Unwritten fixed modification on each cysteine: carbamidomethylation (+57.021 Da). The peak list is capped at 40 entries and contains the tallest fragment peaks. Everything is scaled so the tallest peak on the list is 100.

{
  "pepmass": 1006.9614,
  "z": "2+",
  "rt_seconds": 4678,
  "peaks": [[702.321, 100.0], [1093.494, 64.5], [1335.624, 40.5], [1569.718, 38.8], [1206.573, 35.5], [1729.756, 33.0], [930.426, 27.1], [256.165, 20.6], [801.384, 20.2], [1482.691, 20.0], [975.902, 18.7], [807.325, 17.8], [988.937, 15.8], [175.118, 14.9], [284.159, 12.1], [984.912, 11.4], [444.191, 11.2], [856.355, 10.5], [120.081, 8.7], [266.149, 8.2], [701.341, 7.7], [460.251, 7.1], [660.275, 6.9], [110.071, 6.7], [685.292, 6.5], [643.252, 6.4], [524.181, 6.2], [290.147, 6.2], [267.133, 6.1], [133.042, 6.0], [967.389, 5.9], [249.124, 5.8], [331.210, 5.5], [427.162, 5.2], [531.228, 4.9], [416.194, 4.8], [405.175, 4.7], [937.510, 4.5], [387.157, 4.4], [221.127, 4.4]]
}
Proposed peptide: [Acetyl]-QLCSFEIYEVPWEDR [99%]
Molecular formula: C91H129N21O29S
Precursor error: +4.8 ppm
Share of listed intensity explained: 81%
Protein: Cystatin-S (CST4, P01036)
Protein positions: 116-130
Residues the ladder does not order: Q1-L2, P11-E13
Peaks accounted for:
120.08  immonium F
133.04  immonium C(cam)
175.12  y1
256.17  a2
266.15  b2-H2O
267.13  b2-NH3
284.16  b2
290.15  y2
416.19  a3
427.16  b3-NH3
444.19  b3
524.18  CSFE internal
531.23  b4
660.28  b5-H2O
685.29  y5-NH3
702.32  y5
801.38  y6
807.33  b6
930.43  y7
1093.49  y8
1206.57  y9
1335.62  y10
1482.69  y11
1569.72  y12
1729.76  y13

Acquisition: The biological source of the sample is Homo sapiens. Enzyme: trypsin. Peptides were fragmented with HCD.